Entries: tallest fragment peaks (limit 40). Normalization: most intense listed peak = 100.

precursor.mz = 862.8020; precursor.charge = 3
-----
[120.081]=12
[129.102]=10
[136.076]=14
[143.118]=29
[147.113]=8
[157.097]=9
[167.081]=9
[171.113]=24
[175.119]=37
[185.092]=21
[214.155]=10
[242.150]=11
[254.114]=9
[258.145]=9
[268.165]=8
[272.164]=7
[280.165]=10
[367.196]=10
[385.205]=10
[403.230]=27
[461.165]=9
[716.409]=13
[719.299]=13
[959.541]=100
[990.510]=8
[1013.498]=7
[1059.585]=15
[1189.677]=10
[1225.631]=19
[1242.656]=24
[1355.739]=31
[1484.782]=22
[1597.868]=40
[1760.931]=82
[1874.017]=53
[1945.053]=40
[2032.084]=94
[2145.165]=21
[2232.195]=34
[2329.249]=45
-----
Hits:
#1 GISPSLSALYLELPADSRPLYAPR | 99%
Modifications: none; Explained intensity: 81%; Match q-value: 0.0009; Observed mass: 2585.384 Da
Fragment ions:
-----
[120.081]=12 <unknown>
[129.102]=10 <unknown>
[136.076]=14 <immonium Y>
[143.118]=29 <a2>
[147.113]=8 <unknown>
[157.097]=9 <SP-CO internal>
[167.081]=9 <SP-H2O internal>
[171.113]=24 <b2>
[175.119]=37 <y1>
[185.092]=21 <SP internal>
[214.155]=10 <unknown>
[242.150]=11 <unknown>
[254.114]=9 <unknown>
[258.145]=9 <b3>
[268.165]=8 <unknown>
[272.164]=7 <unknown>
[280.165]=10 <unknown>
[367.196]=10 <unknown>
[385.205]=10 <ISPS internal>
[403.230]=27 <unknown>
[461.165]=9 <unknown>
[716.409]=13 <y6>
[719.299]=13 <unknown>
[959.541]=100 <y8>
[990.510]=8 <unknown>
[1013.498]=7 <unknown>
[1059.585]=15 <unknown>
[1189.677]=10 <unknown>
[1225.631]=19 <y11-NH3>
[1242.656]=24 <y11>
[1355.739]=31 <y12>
[1484.782]=22 <y13>
[1597.868]=40 <y14>
[1760.931]=82 <y15>
[1874.017]=53 <y16>
[1945.053]=40 <y17>
[2032.084]=94 <y18>
[2145.165]=21 <y19>
[2232.195]=34 <y20>
[2329.249]=45 <y21>
-----

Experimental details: Organisms in this study: Spodoptera frugiperda and Trichoplusia ni. Sample details: strain: Sf21; material: cells; extract: tryptic peptides, high pH reversed-phase prefractionated; method: MaxQuant Andromeda peak list, HCD FTMS. The peptides result from digestion with trypsin. Fragments with a clear isotope pattern were recalculated as singly charged ions.